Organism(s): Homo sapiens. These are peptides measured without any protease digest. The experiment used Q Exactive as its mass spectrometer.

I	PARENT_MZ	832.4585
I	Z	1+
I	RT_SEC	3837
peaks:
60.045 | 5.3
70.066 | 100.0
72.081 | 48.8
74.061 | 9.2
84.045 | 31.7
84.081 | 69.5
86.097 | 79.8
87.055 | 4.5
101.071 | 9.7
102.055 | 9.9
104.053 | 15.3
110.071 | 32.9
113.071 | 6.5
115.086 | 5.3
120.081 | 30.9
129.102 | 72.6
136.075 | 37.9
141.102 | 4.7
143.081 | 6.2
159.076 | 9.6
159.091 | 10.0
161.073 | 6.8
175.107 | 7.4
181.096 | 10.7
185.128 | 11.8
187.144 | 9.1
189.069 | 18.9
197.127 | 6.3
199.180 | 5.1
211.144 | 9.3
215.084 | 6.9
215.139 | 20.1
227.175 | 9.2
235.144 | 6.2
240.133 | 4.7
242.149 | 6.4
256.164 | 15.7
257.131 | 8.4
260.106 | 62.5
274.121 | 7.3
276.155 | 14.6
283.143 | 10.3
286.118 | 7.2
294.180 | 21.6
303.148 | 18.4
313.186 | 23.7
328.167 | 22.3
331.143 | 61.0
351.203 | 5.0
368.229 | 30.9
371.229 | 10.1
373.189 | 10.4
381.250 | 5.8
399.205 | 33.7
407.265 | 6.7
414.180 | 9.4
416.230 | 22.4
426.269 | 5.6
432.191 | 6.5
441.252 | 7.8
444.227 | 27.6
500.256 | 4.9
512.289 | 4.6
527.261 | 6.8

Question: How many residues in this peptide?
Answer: Residue count: 9.

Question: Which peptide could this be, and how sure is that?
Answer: GMAALLTGV 99%

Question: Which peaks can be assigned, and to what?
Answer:
mz,ion
72.08,imm V
74.06,imm T
86.10,imm L/I
104.05,imm M
161.07,a2
175.11,y2
189.07,b2
256.16,internal AAL
260.11,b3
274.12,internal MAA
276.16,y3
303.15,a4
331.14,b4
371.23,y4-18
416.23,a5
444.23,b5

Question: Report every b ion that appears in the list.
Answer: b2, b3, b4 and b5.